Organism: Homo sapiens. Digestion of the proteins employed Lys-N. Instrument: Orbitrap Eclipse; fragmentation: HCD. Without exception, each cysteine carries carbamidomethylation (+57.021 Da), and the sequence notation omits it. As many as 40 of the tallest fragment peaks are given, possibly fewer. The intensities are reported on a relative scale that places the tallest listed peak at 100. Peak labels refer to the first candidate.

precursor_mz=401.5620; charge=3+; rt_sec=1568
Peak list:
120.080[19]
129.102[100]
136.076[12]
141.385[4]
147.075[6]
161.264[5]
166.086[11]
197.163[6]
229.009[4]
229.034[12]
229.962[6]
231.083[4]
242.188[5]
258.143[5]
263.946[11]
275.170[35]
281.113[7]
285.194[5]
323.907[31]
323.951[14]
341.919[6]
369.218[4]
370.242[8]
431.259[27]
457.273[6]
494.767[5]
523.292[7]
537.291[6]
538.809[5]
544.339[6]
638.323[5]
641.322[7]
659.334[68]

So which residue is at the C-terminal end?
Q = glutamine.

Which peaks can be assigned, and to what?
| m/z | ion |
|---|---|
| 147.075 | y1 |
| 275.170 | y2 |
| 431.259 | y4 |
| 544.339 | y5 |
| 242.188 | b2 |
| 370.242 | b3 |
| 457.273 | b4 |
| 659.334 | b6 |
| 258.143 | y2-17 |
| 641.322 | b6-18 |

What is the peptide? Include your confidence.
1. KLQSSDLGVKQ (prob. 0.99)

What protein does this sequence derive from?
Protein RUFY3 (RUFY3, Q7L099), residues 411 to 421.